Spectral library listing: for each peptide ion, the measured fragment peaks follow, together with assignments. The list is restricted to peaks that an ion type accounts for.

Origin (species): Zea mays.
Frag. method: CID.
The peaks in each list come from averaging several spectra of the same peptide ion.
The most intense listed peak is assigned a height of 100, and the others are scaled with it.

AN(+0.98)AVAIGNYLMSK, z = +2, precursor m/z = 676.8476
258.103 21 b3
286.135 9 internal N(+0.98)AV
329.175 20 a4
339.162 4 b4-H2O
357.170 26 b4
365.177 11 y3
400.213 11 a5
428.207 28 b5
478.262 9 y4
513.295 9 a6
541.288 13 b6
548.285 8 y10 2+
641.322 10 y5
755.366 14 y6
812.386 100 y7
875.414 5 b9
925.468 66 y8
979.482 5 y9-NH3
996.505 90 y9
1095.571 22 y10
How sure: 99%

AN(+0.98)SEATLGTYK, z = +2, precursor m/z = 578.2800
256.087 5 b3-H2O
274.098 7 b3
310.169 8 y2
314.093 7 internal N(+0.98)SE-H2O
332.101 6 internal N(+0.98)SE
375.143 5 a4
385.129 12 b4-H2O
403.138 10 b4
411.216 7 y3
450.227 5 y4-H2O
456.165 5 b5-H2O
468.237 33 y4
474.174 4 b5
476.235 6 y9-H2O 2+
533.748 9 y10-H2O 2+
557.211 6 b6-H2O
569.267 14 precursor-H2O 2+
575.222 4 b6
581.320 31 y5
664.356 6 y6-H2O
670.293 4 b7-H2O
682.367 69 y6
735.391 10 y7-H2O
753.403 100 y7
864.434 13 y8-H2O
882.444 50 y8
951.465 8 y9-H2O
969.474 45 y9
1066.490 4 y10-H2O
1084.501 19 y10
How sure: 99%